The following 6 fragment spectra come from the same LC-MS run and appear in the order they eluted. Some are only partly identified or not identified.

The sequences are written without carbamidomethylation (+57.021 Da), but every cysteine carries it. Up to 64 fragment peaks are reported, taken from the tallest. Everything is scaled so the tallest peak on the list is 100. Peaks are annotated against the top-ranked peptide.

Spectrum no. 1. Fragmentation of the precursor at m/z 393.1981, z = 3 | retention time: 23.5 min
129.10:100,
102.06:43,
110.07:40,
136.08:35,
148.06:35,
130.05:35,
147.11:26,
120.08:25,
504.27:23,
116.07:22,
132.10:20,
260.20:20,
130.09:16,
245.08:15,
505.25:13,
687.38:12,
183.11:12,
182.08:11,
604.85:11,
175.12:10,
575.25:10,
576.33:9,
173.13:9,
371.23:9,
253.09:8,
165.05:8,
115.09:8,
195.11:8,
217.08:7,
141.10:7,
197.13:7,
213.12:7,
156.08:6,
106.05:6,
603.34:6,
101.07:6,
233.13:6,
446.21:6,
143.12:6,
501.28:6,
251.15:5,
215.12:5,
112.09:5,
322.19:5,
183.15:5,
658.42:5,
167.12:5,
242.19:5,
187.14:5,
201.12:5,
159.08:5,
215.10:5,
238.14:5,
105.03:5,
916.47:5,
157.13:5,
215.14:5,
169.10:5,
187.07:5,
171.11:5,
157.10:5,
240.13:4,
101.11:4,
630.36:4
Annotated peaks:
- 129.10: y1-H2O
- 102.06: E immonium
- 147.11: y1
- 504.27: y4
- 260.20: y2
- 130.09: y1-NH3
- 575.25: b5
- 371.23: y3-H2O
- 603.34: y5
- 446.21: b4
- 242.19: y2-H2O
- 101.11: a1
Peptide call: KMEGEVDELK [almost certain]

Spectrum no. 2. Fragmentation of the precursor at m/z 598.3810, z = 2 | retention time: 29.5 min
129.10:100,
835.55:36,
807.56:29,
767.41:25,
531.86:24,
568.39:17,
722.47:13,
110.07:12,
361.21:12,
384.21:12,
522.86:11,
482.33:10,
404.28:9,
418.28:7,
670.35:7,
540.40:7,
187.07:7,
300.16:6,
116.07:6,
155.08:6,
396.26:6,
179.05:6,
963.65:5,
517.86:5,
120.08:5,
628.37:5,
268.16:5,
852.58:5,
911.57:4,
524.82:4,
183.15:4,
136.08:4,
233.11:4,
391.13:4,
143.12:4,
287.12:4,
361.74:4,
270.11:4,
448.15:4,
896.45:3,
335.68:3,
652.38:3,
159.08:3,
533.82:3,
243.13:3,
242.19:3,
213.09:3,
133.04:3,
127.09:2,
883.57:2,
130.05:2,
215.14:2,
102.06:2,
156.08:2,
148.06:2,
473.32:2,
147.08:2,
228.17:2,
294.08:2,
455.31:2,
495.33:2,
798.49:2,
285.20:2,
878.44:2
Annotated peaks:
- 835.55: b8
- 807.56: a8
- 531.86: b10(2+)
- 568.39: b5
- 722.47: b7
- 361.21: y3
- 522.86: b10-H2O(2+)
- 482.33: b9(2+)
- 418.28: b8(2+)
- 540.40: a5
- 396.26: internal PGIK
- 963.65: b9
- 628.37: y6
- 268.16: internal IPG
- 233.11: y2
- 361.74: b7(2+)
- 473.32: b9-H2O(2+)
- 455.31: b4
- 495.33: internal PGIKV
- 285.20: b2
Peptide call: KRGIIPGIKVD [almost certain]

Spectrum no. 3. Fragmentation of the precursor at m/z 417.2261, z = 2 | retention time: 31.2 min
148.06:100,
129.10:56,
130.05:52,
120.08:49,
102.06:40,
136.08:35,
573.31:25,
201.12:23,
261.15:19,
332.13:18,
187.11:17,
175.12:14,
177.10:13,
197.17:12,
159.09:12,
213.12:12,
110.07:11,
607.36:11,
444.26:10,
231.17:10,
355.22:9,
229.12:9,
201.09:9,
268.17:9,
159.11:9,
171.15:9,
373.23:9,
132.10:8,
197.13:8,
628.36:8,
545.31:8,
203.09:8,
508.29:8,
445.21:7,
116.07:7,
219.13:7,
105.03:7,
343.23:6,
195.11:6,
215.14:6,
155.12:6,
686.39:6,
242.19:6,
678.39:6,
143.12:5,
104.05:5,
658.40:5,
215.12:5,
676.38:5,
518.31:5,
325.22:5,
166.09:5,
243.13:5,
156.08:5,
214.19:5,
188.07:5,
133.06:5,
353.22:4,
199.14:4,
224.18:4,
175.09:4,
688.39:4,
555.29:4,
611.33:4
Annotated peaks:
- 148.06: y1
- 130.05: y1-H2O
- 102.06: E immonium
- 573.31: b5
- 261.15: y2
- 332.13: internal MAE
- 444.26: b4
- 355.22: b3-H2O
- 373.23: b3
- 545.31: a5
- 445.21: internal LMAE
- 686.39: b6
- 242.19: b2
- 104.05: M immonium
- 658.40: a6
- 243.13: y2-H2O
- 214.19: a2
- 224.18: b2-H2O
- 555.29: b5-H2O
Peptide call: KLMAELE [highly likely]

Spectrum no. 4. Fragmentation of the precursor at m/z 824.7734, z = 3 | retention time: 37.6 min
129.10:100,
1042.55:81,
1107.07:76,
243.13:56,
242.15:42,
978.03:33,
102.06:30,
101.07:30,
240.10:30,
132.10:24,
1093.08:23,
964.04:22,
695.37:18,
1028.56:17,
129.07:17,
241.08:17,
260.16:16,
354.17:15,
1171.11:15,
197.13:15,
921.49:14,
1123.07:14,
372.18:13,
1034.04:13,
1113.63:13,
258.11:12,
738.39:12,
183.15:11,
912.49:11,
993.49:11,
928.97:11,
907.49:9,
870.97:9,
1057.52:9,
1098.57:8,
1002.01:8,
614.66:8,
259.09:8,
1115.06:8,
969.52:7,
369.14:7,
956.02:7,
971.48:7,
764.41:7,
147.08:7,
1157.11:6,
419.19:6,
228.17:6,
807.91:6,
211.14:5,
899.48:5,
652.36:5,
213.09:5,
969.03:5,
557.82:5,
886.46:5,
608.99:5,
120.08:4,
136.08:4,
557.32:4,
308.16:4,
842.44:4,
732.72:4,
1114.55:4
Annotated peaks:
- 1042.55: b18(2+)
- 1107.07: b19(2+)
- 243.13: y2-NH3
- 242.15: y2-H2O
- 978.03: b17(2+)
- 102.06: E immonium
- 101.07: Q immonium
- 240.10: internal EQ-H2O
- 132.10: y1
- 241.08: internal EE-H2O
- 260.16: y2
- 1171.11: b20(2+)
- 921.49: b16(2+)
- 1123.07: y19(2+)
- 372.18: y3-NH3
- 1034.04: b18-NH3(2+)
- 1113.63: b10
- 258.11: internal EQ
- 912.49: b16-H2O(2+)
- 993.49: y17-NH3(2+)
- 870.97: b15(2+)
- 1057.52: y18-H2O(2+)
- 1098.57: b19-NH3(2+)
- 1002.01: y17(2+)
- 259.09: internal EE
- 1115.06: y19-NH3(2+) isotope
- 969.52: b17-NH3(2+)
- 764.41: b13(2+)
- 228.17: b2
- 211.14: b2-NH3
- 969.03: b17-H2O(2+)
- 557.82: b10(2+) isotope
- 557.32: b10(2+)
- 1114.55: y19-NH3(2+)
Peptide call: KVLETRSIADEERVNTLEEQL [almost certain]

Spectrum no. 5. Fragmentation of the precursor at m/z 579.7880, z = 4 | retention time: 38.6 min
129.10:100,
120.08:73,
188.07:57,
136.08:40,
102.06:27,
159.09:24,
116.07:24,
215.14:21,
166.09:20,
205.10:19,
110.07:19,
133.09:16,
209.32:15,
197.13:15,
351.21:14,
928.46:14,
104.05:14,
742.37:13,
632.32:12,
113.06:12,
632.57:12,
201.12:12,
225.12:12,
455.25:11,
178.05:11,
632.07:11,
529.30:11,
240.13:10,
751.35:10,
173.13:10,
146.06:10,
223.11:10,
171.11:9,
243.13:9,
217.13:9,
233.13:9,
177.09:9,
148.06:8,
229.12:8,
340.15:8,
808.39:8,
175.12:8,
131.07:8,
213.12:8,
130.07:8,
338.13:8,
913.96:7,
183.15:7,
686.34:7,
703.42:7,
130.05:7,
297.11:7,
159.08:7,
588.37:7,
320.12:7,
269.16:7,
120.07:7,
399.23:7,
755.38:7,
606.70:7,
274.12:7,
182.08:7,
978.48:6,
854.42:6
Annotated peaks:
- 120.08: F immonium
- 136.08: Y immonium
- 102.06: E immonium
- 159.09: W immonium
- 205.10: y1
- 529.30: b5
- 240.13: b2-H2O
- 751.35: y5
Peptide call: KELSALAYRDTTSENREFW [about even]

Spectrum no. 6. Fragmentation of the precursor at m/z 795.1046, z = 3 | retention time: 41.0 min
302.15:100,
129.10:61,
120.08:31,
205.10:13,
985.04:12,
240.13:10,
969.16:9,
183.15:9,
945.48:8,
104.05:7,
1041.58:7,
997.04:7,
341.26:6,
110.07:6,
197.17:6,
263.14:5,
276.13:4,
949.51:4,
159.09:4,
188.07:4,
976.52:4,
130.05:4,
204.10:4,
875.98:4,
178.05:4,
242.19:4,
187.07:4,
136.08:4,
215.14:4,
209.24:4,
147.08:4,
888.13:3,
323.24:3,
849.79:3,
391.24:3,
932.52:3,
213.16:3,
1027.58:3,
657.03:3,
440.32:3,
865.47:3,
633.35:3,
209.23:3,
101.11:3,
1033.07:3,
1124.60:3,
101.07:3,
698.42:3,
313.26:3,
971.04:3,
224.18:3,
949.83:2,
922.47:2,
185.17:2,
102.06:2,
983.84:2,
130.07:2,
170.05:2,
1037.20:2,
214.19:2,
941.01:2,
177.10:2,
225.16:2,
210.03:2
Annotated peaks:
- 104.05: M immonium
- 997.04: b17(2+)
- 341.26: b3
- 263.14: y2
- 875.98: b15(2+)
- 242.19: b2
- 323.24: b3-H2O
- 391.24: y3
- 932.52: b16(2+)
- 101.11: a1
- 101.07: Q immonium
- 313.26: a3
- 224.18: b2-H2O
- 102.06: E immonium
- 214.19: a2
- 225.16: b2-NH3
Peptide call: KIVINKDQNRLSPDEIEKMI [highly likely]

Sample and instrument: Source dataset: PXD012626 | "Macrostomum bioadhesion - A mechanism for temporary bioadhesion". The sample derives from Macrostomum lignano. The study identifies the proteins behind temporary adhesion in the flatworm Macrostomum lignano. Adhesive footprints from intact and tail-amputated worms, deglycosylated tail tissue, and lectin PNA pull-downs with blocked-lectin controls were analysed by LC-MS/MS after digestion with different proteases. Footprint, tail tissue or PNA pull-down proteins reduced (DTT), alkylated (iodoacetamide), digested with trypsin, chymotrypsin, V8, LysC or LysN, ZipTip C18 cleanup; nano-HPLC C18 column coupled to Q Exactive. Sample details: strain: DV1; material: tail tissue; extract: deglycosylated. Digestion was done with Lys-N. The measurements used Q Exactive as the mass spectrometer and HCD for fragmentation.